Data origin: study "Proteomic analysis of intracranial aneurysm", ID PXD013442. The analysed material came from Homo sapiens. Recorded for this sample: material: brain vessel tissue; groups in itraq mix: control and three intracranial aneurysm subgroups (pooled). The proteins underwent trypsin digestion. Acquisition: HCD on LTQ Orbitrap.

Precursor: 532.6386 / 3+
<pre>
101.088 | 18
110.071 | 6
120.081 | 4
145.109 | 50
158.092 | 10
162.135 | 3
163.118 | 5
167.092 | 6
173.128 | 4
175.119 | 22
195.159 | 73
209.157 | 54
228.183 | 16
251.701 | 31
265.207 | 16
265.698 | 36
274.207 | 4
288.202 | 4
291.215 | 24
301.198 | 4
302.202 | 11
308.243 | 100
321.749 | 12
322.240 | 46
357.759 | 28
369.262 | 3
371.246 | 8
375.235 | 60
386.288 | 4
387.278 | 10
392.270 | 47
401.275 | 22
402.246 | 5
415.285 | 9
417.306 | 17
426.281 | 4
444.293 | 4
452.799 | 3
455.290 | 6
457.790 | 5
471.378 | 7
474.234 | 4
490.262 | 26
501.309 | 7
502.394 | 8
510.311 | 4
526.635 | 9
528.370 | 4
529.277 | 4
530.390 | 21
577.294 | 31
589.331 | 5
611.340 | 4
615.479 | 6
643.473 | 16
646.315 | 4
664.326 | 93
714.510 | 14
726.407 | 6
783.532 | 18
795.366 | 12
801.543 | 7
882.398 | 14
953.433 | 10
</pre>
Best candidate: (+144.10)-K(+144.10)LIASMSSDSLR
Est. probability: 0.99
Mods: an iTRAQ 4-plex tag on the N-terminus and an iTRAQ 4-plex tag on K1 | Formula: C62[13C]6H122N18[15N]2O21S | Monoisotopic mass: 1594.8956 Da | Mass error: -1.0 ppm | Matched intensity: 62% | From protein: Coagulation factor XIII A chain (F13A1, P00488) | Position in protein: 705-716 | Organism: Homo sapiens | Neutral mass: 1594.894 Da
Marked peaks: whole tag 145.109; y1-NH3 158.092; y1 175.119; b1 2+ 209.157; b2 2+ 265.698; y2 288.202; b3 2+ 322.240; b4 2+ 357.759; y3 375.235; b5-H2O 2+ 392.270; b5 2+ 401.275; b1 417.306; b6-H2O 2+ 457.790; y4 490.262; b7-H2O 2+ 501.309; a2 502.394; b7 2+ 510.311; parent-H2O 3+ 526.635; b2 530.390; y5 577.294; b9 2+ 611.340; a3 615.479; b3 643.473; y6-H2O 646.315; y6 664.326; b4 714.510; b5-H2O 783.532; y7 795.366; b5 801.543; y8 882.398; y9 953.433